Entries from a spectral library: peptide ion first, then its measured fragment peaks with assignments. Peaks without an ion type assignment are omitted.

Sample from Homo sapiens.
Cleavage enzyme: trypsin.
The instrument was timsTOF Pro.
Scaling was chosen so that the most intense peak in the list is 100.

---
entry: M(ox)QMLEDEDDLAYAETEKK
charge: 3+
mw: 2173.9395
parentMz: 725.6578
mz: [868.441, 939.480, 705.378, 1123.389, 1899.861, 1768.811, 1655.733, 407.141, 649.267, 505.299, 1526.680, 764.297, 893.334, 520.227, 1105.380, 1059.399, 1307.509, 2009.881, 634.343, 1637.719, 1052.562, 276.101, 700.301, 475.134, 850.417, 489.147, 754.836, 344.146, 687.372, 1008.369]
relInt: [100, 85, 82, 66, 52, 41, 36, 30, 22, 22, 21, 19, 18, 18, 16, 14, 13, 13, 13, 12, 12, 11, 8, 8, 7, 5, 5, 5, 4, 4]
label: ["y7", "y8", "y6", "b9", "y16", "y15", "y14", "b3", "b5", "y4", "y13", "b6", "b7", "b4", "b9-H2O", "b9-CH4SO", "b11", "y17-H2O", "y5", "y14-H2O", "y9", "b2", "b6-CH4SO", "DEDD internal", "y7-H2O", "EDED internal", "y13-H2O^2+", "DDL internal", "y6-H2O", "b8"]
Probability correct: 98%